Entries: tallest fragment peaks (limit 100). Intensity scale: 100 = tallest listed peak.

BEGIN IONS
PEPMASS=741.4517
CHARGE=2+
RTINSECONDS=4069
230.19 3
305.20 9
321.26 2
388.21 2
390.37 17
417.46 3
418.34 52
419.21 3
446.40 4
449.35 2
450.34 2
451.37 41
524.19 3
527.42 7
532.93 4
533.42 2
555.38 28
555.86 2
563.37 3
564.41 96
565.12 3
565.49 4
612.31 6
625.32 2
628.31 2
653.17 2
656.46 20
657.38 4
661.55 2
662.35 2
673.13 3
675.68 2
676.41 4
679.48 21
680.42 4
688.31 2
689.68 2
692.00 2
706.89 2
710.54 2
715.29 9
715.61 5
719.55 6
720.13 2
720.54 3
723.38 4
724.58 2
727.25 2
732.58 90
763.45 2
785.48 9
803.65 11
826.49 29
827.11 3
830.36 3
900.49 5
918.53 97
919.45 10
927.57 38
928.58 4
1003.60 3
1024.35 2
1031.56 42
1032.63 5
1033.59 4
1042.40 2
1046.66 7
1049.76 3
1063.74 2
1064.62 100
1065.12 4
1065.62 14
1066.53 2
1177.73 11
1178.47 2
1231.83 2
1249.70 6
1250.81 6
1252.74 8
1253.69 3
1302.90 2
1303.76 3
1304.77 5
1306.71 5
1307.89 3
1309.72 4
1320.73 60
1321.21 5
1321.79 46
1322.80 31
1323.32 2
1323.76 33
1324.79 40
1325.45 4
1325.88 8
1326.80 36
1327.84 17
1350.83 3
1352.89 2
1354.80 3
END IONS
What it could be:
1. [TMTpro]-IHTFDIK[TMTpro]: secure
Modifications: a TMTpro tag on the N-terminus and a TMTpro tag on K7
Molecular formula: C57[13C]14H114N12[15N]4O17
Error: -0.7 ppm
Cleavages seen: 6 of 6
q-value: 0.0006
Protein match: Htaa domain-containing protein (KY5_2268c, A0A291Q6Z4)
Location: 115-121
Organism: Streptomyces formicae
Observed mass: 1480.889 Da
What each peak is:
* 390.37 = a1
* 418.34 = b1
* 419.21 = b1+i
* 451.37 = y1
* 527.42 = a2
* 532.93 = y6^2
* 555.38 = b2
* 564.41 = y2
* 656.46 = b3
* 657.38 = b3+i
* 662.35 = y3-NH3
* 679.48 = y3
* 680.42 = y3+i
* 732.58 = prec-H2O^2
* 785.48 = b4-H2O
* 803.65 = b4
* 826.49 = y4
* 900.49 = b5-H2O
* 918.53 = b5
* 919.45 = b5+i
* 927.57 = y5
* 928.58 = y5+i
* 1003.60 = a6
* 1031.56 = b6
* 1032.63 = b6+i
* 1046.66 = y6-H2O
* 1064.62 = y6

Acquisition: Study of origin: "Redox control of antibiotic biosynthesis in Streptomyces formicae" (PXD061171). Species of origin: Streptomyces formicae. Conditions of this sample: material: whole-cell biomass; medium: SFM agar; time: 5 days growth. Peptides were generated by digestion with trypsin. Spectra were recorded on Orbitrap Eclipse using CID fragmentation. Fragments were measured at unit resolution, so match them within 0.5 m/z.